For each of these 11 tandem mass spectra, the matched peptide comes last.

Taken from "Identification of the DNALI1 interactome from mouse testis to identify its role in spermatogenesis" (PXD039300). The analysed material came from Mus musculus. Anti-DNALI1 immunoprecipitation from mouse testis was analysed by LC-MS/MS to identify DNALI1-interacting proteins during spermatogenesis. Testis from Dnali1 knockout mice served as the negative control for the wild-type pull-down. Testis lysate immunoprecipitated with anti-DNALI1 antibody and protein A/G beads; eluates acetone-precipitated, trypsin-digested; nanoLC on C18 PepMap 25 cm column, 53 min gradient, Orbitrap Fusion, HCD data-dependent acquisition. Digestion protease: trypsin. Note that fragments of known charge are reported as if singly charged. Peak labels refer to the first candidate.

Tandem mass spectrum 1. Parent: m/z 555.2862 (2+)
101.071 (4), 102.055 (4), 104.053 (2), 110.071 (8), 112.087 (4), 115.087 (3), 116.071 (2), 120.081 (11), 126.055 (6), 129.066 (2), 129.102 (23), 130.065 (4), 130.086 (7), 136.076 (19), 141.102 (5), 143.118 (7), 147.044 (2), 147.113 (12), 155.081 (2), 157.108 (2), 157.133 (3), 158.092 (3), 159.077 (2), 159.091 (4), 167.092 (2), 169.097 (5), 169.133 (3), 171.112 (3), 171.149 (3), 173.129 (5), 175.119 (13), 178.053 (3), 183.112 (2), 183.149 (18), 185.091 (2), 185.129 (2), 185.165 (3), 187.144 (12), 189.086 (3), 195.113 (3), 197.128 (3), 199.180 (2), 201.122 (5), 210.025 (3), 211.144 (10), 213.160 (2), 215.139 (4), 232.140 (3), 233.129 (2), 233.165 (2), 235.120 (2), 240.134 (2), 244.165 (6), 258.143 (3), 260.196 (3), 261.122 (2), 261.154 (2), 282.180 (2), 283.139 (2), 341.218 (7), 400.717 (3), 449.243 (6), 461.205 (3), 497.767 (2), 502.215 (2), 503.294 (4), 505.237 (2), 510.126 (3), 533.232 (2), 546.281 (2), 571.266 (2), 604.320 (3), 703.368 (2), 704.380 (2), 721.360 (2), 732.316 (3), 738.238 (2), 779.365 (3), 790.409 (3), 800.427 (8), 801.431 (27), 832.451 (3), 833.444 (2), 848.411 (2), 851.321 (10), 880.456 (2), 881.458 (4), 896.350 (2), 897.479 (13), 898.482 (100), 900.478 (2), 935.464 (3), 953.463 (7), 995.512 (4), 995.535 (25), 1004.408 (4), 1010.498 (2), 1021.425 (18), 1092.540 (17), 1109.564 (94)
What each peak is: 175.119 (y1+), 232.140 (y2+), 604.320 (y5+), 790.409 (y6+), 953.463 (y7+), 779.365 (b5+), 935.464 (b7+), 157.108 (y1-H2O+), 158.092 (y1-NH3+), 546.281 (p-H2O++), 1109.564 (p+), 112.087 (R-NH3 immonium), 136.076 (Y immonium), 159.091 (W immonium)
Candidates, best first:
* RYWSWVGR	good
Calculated mass: 1108.5566 Da | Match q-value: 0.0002

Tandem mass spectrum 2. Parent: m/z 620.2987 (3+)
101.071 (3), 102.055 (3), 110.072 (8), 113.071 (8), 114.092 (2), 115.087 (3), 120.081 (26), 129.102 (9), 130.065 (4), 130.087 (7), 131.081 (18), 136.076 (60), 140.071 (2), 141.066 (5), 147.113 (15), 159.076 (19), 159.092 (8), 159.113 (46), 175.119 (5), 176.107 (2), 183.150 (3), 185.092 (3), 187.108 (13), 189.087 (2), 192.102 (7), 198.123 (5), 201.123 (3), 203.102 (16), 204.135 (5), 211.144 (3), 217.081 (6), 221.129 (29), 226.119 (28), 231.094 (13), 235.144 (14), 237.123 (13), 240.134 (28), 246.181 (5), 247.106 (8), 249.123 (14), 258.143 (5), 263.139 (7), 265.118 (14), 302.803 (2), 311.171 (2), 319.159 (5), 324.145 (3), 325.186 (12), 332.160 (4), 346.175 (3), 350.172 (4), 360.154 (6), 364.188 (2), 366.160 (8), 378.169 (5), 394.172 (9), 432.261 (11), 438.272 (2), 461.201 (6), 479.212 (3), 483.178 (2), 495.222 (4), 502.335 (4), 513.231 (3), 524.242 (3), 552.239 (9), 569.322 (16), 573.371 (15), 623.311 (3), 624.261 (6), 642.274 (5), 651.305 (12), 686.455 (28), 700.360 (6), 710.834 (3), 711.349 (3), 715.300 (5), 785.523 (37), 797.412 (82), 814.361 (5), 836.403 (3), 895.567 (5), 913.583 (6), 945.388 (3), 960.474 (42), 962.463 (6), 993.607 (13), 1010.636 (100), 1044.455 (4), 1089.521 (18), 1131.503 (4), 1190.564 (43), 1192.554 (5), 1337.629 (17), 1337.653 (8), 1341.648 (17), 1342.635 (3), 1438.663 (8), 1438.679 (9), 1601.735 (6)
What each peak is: 147.113 (y1+), 246.181 (y2+), 432.261 (y3+), 569.322 (y4+), 700.360 (y5+), 797.412 (y6+), 960.474 (y7+), 1089.521 (y8+), 1190.564 (y9+), 1337.629 (y10+), 1438.679 (y11+), 1601.735 (y12+), 159.076 (b2+), 258.143 (b3+), 129.102 (y1-H2O+), 130.087 (y1-NH3+), 710.834 (y11-H2O++), 141.066 (b2-H2O+), 240.134 (b3-H2O+), 651.305 (b6-H2O+), 1044.455 (b9-H2O+), 131.081 (a2+), 159.113 (int SV-CO), 187.108 (int SV), 221.129 (int TF-CO), 235.144 (int VY-CO), 237.123 (int YT-CO), 247.106 (int YT-H2O), 249.123 (int TF), 263.139 (int VY), 265.118 (int YT), 324.145 (int HW), 332.160 (int SVY-H2O), 346.175 (int VYT-H2O), 350.172 (int SVY), 360.154 (int FTE-H2O), 364.188 (int VYT), 366.160 (int PMH), 378.169 (int FTE), 479.212 (int TFTE), 513.231 (int YTFT), 552.239 (int PMHW), 102.055 (E immonium), 110.072 (H immonium), 120.081 (F immonium), 136.076 (Y immonium), 159.092 (W immonium)
Candidates, best first:
* ASVYTFTEYPMHWVK	firm
Calculated mass: 1857.8760 Da | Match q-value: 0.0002

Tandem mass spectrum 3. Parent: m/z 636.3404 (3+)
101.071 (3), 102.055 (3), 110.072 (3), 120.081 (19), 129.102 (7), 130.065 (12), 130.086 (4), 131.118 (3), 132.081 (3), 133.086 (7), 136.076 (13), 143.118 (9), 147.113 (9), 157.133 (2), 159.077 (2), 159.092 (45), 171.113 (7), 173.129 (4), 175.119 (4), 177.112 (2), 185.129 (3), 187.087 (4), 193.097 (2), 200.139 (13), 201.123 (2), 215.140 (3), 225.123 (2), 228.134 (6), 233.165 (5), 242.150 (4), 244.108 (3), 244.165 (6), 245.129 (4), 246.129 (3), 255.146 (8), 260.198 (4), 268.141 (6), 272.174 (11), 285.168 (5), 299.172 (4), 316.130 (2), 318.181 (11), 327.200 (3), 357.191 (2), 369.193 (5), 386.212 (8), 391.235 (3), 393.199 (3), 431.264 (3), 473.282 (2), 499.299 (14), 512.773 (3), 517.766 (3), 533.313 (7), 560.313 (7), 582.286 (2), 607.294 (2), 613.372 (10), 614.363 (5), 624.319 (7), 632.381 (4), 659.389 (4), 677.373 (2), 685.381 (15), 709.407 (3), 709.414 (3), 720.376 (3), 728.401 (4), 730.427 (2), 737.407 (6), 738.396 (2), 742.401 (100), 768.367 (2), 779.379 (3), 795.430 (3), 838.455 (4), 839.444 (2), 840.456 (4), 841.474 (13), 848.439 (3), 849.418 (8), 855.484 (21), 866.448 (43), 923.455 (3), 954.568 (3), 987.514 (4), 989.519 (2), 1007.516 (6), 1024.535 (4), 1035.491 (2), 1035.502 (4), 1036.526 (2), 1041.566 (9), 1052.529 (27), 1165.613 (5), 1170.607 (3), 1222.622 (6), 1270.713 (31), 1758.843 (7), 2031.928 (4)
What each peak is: 175.119 (y1+), 272.174 (y2+), 386.212 (y3+), 499.299 (y4+), 685.381 (y5+), 742.401 (y6+), 855.484 (y7+), 1041.566 (y8+), 1170.607 (y9+), 285.168 (b2+), 624.319 (b6+), 737.407 (b7+), 866.448 (b8+), 1052.529 (b9+), 1165.613 (b10+), 255.146 (y2-NH3+), 369.193 (y3-NH3+), 838.455 (y7-NH3+), 1024.535 (y8-NH3+), 512.773 (y8-NH3++), 268.141 (b2-NH3+), 607.294 (b6-NH3+), 720.376 (b7-NH3+), 848.439 (b8-H2O+), 849.418 (b8-NH3+), 1035.502 (b9-NH3+), 517.766 (b9-H2O++), 101.071 (a1+), 709.414 (a7+), 143.118 (int GL-CO), 171.113 (int GL), 200.139 (int IN-CO), 228.134 (int IN), 244.108 (int GW), 299.172 (int QGL), 316.130 (int EW), 357.191 (int WIG), 582.286 (int PGQGLE), 102.055 (E immonium), 159.092 (W immonium)
Candidates, best first:
* QRPGQGLEWIGWINPR	firm
Calculated mass: 1905.9962 Da | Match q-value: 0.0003

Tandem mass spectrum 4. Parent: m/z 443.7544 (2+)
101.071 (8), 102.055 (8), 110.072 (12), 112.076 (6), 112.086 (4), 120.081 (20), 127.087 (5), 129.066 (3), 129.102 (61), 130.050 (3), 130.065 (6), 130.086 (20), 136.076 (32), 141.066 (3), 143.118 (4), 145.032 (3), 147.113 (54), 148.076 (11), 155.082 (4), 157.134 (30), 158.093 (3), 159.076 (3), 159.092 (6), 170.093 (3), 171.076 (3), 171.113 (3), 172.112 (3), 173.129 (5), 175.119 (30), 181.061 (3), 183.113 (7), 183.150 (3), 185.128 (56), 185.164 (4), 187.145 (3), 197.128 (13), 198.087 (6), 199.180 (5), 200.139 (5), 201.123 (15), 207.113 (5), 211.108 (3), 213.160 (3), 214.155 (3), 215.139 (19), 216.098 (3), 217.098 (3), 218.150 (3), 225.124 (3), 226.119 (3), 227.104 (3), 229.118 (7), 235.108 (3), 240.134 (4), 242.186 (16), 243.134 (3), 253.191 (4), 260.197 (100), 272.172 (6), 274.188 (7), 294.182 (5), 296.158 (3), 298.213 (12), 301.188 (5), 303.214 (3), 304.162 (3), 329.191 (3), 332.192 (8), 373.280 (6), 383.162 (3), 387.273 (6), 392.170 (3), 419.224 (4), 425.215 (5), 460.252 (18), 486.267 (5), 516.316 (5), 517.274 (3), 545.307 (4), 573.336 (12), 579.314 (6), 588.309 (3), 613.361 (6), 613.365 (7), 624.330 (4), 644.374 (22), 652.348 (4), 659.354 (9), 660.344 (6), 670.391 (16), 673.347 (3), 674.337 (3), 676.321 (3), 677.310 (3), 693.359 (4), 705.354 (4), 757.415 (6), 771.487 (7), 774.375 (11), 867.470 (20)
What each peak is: 147.113 (y1+), 218.150 (y2+), 332.192 (y3+), 460.252 (y4+), 573.336 (y5+), 644.374 (y6+), 243.134 (b2+), 129.102 (y1-H2O+), 130.086 (y1-NH3+), 200.139 (y2-H2O+), 201.123 (y2-NH3+), 225.124 (b2-H2O+), 296.158 (b3-H2O+), 102.055 (a1+), 215.139 (a2+), 298.213 (int LAI), 101.071 (Q immonium)
Candidates, best first:
* ELAIQNAK	firm
Calculated mass: 885.4920 Da | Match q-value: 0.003

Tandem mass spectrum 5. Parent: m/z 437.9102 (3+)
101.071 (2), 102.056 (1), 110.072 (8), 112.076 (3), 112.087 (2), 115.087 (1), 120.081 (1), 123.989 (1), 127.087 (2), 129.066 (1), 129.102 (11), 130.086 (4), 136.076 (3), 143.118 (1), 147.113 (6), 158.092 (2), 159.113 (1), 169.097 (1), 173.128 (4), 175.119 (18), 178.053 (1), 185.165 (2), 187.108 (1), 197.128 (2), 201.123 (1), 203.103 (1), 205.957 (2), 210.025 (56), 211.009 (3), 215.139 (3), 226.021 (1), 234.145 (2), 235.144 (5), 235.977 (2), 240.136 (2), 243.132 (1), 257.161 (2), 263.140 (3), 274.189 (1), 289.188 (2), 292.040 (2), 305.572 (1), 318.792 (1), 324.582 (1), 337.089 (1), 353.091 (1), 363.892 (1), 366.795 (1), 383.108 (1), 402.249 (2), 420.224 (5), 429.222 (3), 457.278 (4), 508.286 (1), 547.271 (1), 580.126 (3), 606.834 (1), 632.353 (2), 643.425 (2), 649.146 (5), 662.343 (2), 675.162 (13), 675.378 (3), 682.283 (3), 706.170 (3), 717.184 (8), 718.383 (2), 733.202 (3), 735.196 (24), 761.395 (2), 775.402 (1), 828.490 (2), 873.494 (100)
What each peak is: 147.113 (y1+), 289.188 (y3+), 457.278 (y5+), 718.383 (b6+), 129.102 (y1-H2O+), 130.086 (y1-NH3+), 201.123 (y2-NH3+), 101.071 (Q immonium), 110.072 (H immonium), 120.081 (F immonium)
Candidates, best first:
* KVQFSQHPAAAK	good
Calculated mass: 1310.7095 Da | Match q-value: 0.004

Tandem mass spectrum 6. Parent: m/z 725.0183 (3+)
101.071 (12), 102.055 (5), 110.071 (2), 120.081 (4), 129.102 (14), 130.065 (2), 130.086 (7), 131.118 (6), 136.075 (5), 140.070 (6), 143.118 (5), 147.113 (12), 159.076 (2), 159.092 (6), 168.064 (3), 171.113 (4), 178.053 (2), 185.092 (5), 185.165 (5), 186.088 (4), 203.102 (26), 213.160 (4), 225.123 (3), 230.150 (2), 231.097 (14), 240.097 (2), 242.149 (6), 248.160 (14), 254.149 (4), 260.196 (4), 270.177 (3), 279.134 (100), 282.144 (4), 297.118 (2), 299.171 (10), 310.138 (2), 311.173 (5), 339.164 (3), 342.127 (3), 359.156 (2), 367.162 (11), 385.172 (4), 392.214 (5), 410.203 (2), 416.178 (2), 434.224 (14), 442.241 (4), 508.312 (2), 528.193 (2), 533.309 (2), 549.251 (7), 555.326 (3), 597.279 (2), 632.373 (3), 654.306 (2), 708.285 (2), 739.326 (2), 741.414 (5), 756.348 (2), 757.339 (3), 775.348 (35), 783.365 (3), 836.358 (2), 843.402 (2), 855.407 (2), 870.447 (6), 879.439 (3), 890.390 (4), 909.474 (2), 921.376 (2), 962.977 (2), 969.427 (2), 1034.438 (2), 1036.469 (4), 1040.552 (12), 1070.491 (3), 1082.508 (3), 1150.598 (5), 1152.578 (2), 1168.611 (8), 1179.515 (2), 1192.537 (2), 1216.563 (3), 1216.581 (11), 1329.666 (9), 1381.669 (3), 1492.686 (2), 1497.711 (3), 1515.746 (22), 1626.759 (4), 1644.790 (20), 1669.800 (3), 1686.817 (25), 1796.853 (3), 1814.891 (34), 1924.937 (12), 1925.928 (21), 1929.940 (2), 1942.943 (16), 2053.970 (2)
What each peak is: 147.113 (y1+), 248.160 (y2+), 434.224 (y4+), 549.251 (y5+), 775.348 (y7+), 1216.581 (y11+), 1329.666 (y12+), 1515.746 (y13+), 1644.790 (y14+), 879.439 (y15++), 1814.891 (y16+), 1942.943 (y17+), 231.097 (b2+), 359.156 (b3+), 416.178 (b4+), 1796.853 (b16+), 129.102 (y1-H2O+), 130.086 (y1-NH3+), 230.150 (y2-H2O+), 757.339 (y7-H2O+), 1924.937 (y17-H2O+), 1925.928 (y17-NH3+), 962.977 (y17-H2O++), 2053.970 (y18-H2O+), 342.127 (b3-NH3+), 1152.578 (b10-H2O+), 1381.669 (b12-NH3+), 203.102 (a2+), 143.118 (int GL-CO), 171.113 (int GL), 186.088 (int QG), 299.171 (int QGL), 442.241 (int GRID), 528.193 (int PEDGE), 101.071 (Q immonium), 102.055 (E immonium), 159.092 (W immonium)
Candidates, best first:
* TEQGLEWIGRIDPEDGETK	firm
Calculated mass: 2172.0335 Da | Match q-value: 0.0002

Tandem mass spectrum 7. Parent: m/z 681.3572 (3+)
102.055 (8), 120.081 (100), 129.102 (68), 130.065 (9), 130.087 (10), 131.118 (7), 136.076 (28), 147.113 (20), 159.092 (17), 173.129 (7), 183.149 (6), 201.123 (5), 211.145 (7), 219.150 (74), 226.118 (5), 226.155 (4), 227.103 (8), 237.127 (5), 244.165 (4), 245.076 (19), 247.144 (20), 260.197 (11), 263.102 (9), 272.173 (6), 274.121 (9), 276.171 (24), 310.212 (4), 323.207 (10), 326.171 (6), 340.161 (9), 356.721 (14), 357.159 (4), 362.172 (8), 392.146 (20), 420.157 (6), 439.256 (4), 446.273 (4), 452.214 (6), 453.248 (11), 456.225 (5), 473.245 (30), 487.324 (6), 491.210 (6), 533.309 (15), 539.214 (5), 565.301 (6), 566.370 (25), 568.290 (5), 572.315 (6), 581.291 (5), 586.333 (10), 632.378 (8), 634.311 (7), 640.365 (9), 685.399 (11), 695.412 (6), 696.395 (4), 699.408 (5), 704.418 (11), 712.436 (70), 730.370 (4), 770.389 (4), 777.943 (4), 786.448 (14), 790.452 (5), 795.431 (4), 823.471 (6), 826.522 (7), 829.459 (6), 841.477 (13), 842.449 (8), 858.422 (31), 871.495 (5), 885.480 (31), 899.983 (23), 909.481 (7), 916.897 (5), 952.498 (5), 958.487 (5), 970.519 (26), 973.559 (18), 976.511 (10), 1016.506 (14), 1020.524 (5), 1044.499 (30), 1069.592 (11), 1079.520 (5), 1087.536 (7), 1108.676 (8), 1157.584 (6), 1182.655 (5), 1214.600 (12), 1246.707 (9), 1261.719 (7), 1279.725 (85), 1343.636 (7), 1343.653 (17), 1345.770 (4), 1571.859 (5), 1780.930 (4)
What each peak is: 473.245 (y5+), 237.127 (y5++), 586.333 (y6+), 699.408 (y7+), 885.480 (y9+), 858.422 (b8+), 1044.499 (b9+), 1157.584 (b10+), 1214.600 (b11+), 1343.653 (b12+), 456.225 (y5-NH3+), 1016.506 (a9+), 102.055 (E immonium), 159.092 (W immonium)
Candidates, best first:
* [Gln->pyro-Glu]-QRPGHGLEWIGEILPGSGR	good
Calculated mass: 2041.0494 Da | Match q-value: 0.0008

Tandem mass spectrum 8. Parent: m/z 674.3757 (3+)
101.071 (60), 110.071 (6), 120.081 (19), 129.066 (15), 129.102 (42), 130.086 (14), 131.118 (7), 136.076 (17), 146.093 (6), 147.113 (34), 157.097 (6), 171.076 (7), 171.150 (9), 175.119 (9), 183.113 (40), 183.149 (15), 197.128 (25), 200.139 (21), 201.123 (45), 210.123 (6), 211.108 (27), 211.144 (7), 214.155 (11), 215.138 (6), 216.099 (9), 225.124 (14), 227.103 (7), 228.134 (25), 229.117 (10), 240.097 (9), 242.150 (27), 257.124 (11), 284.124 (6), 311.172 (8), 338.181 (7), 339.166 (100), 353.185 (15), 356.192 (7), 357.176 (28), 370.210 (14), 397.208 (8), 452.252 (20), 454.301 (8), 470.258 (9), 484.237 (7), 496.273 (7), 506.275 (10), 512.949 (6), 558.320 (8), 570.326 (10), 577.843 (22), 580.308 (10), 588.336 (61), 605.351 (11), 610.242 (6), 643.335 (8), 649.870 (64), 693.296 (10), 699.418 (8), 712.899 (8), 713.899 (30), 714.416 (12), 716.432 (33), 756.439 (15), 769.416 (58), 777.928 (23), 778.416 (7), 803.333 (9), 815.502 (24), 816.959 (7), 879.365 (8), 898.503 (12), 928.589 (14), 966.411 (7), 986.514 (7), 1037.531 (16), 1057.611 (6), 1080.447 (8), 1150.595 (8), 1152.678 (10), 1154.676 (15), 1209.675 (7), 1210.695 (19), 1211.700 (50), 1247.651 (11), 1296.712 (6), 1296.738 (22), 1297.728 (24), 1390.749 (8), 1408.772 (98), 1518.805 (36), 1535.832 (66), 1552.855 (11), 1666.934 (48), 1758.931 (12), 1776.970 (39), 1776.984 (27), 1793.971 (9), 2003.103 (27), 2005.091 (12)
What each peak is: 147.113 (y1+), 1296.738 (y13+), 712.899 (y14++), 1552.855 (y15+), 1793.971 (y17+), 228.134 (b2+), 356.192 (b3+), 129.102 (y1-H2O+), 130.086 (y1-NH3+), 1535.832 (y15-NH3+), 1776.970 (y17-NH3+), 210.123 (b2-H2O+), 211.108 (b2-NH3+), 338.181 (b3-H2O+), 339.166 (b3-NH3+), 452.252 (b4-NH3+), 580.308 (b5-NH3+), 1758.931 (b17-NH3+), 101.071 (a1+), 200.139 (a2+), 370.210 (int QLQ)
Candidates, best first:
* QVQLQQPGAELVRPGSSVK	good
Calculated mass: 2020.1065 Da | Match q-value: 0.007

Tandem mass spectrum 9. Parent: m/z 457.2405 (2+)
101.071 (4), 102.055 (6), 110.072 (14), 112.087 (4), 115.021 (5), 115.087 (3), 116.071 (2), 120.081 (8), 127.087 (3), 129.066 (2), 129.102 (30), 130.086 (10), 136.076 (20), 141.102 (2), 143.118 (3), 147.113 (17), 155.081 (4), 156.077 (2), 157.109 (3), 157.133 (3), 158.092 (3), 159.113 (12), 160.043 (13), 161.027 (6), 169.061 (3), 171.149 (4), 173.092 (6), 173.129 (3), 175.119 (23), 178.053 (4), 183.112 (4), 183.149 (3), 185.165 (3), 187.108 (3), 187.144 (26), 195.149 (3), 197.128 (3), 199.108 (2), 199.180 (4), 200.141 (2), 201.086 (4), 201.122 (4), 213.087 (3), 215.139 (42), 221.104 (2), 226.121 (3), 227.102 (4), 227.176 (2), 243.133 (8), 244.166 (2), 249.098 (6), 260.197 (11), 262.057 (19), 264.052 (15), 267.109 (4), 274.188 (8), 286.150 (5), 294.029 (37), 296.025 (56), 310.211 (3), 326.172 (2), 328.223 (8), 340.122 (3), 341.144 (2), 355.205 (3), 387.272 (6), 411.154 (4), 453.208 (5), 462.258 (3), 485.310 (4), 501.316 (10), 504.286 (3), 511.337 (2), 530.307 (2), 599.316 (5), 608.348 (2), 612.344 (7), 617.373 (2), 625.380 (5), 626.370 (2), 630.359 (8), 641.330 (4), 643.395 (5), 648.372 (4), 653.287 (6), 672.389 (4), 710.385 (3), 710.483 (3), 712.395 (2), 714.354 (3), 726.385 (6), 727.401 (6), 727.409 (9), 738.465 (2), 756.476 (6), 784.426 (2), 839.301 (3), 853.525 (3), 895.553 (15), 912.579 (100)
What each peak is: 175.119 (y1+), 274.188 (y2+), 387.272 (y3+), 501.316 (y4+), 630.359 (y5+), 727.409 (y6+), 784.426 (y7+), 157.109 (y1-H2O+), 158.092 (y1-NH3+), 612.344 (y5-H2O+), 710.385 (y6-NH3+), 355.205 (y6-H2O++), 169.061 (b2-H2O+), 102.055 (a1+), 112.087 (R-NH3 immonium)
Candidates, best first:
* EGPENIVR	good
Calculated mass: 912.4665 Da | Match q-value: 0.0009

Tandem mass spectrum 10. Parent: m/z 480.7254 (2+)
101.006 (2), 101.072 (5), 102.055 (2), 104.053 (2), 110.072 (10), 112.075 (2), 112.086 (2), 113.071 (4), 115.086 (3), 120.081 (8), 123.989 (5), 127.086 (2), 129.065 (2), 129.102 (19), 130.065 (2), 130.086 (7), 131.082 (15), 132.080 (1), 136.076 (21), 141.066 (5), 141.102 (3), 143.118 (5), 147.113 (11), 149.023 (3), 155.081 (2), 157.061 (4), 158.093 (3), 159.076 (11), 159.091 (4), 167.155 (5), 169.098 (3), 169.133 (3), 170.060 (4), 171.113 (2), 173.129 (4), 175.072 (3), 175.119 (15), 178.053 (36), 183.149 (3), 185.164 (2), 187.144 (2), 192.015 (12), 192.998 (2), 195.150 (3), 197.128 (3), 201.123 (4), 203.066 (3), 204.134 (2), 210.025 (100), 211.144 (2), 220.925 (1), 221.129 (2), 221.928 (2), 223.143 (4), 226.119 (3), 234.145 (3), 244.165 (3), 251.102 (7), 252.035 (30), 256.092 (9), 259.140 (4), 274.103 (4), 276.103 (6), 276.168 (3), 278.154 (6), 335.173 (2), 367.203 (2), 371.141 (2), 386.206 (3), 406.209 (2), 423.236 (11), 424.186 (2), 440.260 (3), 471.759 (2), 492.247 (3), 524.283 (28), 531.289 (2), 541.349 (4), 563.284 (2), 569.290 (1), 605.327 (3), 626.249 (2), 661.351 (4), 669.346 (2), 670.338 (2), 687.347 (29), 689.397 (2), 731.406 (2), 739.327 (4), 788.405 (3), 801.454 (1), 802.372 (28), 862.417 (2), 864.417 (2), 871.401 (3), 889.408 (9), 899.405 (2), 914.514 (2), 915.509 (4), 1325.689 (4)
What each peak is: 175.119 (y1+), 276.168 (y2+), 423.236 (y3+), 524.283 (y4+), 687.347 (y5+), 802.372 (y6+), 889.408 (y7+), 159.076 (b2+), 274.103 (b3+), 158.093 (y1-NH3+), 259.140 (y2-NH3+), 406.209 (y3-NH3+), 669.346 (y5-H2O+), 335.173 (y5-H2O++), 871.401 (y7-H2O+), 141.066 (b2-H2O+), 256.092 (b3-H2O+), 131.082 (a2+), 112.086 (R-NH3 immonium), 120.081 (F immonium), 136.076 (Y immonium)
Candidates, best first:
* ASDYTFTR	firm
Calculated mass: 959.4349 Da | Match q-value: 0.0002

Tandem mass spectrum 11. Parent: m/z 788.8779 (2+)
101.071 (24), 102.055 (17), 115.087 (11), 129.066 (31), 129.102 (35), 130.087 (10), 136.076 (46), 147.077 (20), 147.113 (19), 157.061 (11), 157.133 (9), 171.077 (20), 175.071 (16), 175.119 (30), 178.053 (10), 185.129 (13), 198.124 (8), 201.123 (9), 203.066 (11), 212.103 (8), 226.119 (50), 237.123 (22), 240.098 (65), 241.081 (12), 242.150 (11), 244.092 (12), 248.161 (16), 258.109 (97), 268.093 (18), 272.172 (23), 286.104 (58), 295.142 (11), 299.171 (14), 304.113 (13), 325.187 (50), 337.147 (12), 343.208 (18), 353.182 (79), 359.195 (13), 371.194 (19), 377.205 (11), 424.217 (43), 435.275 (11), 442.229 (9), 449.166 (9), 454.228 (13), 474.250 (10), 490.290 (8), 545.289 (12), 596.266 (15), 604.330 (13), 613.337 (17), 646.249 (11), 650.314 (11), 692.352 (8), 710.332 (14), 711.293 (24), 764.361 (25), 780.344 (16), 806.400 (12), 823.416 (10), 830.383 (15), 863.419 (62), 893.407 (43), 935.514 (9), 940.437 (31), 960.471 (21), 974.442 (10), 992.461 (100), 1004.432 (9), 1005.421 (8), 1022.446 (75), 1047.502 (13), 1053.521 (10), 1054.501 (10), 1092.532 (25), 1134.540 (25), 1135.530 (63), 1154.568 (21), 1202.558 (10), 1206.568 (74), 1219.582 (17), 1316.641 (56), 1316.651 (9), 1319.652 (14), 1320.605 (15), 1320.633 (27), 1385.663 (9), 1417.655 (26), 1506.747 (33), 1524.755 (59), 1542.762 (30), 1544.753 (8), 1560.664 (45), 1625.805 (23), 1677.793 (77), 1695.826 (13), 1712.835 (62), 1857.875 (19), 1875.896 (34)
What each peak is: 147.113 (y1+), 248.161 (y2+), 377.205 (y3+), 490.290 (y4+), 604.330 (y5+), 764.361 (y6+), 893.407 (y7+), 1022.446 (y8+), 1135.530 (y9+), 1206.568 (y10+), 1319.652 (y11+), 258.109 (b2+), 371.194 (b3+), 442.229 (b4+), 129.102 (y1-H2O+), 130.087 (y1-NH3+), 359.195 (y3-H2O+), 1004.432 (y8-H2O+), 1005.421 (y8-NH3+), 240.098 (b2-H2O+), 241.081 (b2-NH3+), 353.182 (b3-H2O+), 424.217 (b4-H2O+), 102.055 (a1+), 101.071 (Q immonium)
Candidates, best first:
* EQIALEEC[Carbamidomethyl]NIETK	firm
Calculated mass: 1575.7450 Da | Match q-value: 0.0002